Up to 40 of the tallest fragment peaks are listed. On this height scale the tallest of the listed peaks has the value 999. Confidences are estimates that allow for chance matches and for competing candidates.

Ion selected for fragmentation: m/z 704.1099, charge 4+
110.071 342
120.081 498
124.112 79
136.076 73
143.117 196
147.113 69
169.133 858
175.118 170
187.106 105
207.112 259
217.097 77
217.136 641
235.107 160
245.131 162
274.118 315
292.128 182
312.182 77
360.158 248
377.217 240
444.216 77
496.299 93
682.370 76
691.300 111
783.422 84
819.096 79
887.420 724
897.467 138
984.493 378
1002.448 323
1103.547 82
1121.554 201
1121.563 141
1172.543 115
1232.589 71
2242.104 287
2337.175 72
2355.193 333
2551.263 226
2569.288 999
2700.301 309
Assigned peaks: 175.118 is y1 +R, 312.182 is y2 +H, 496.299 is y4 +AI, 682.370 is y5 +W, 783.422 is y6 +T, 897.467 is y7 +N, 984.493 is y8 +S, 1121.563 is y9 +H, 2242.104 is y20, 2355.193 is y21 +L, 2569.288 is y23 +DV, 2700.301 is y24 +M, 245.131 is b2 +IM, 360.158 is b3 +D, 1103.547 is y9-H2O, 1232.589 is y10-H2O, 2337.175 is y21-H2O, 2551.263 is y23-H2O, 217.136 is a2, 110.071 is immonium H
ID: IMDVLGRPIDEAGPVEHSNTWAIHR [firm, 99%]
PTMs: none; Formula: C123H193N37O37S; Monoisotopic mass: 2812.4079 Da; Matched intensity: 51%; Bond coverage: 13 of 24; Precursor neutral mass: 2812.410 Da; Stretches of unproven order: G6-E16, A22-I23

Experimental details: Digested with trypsin. Measurements were performed with Q Exactive as the instrument. Peaks come from MaxQuant's processed lists, in which most multiply charged fragments are given as 1+.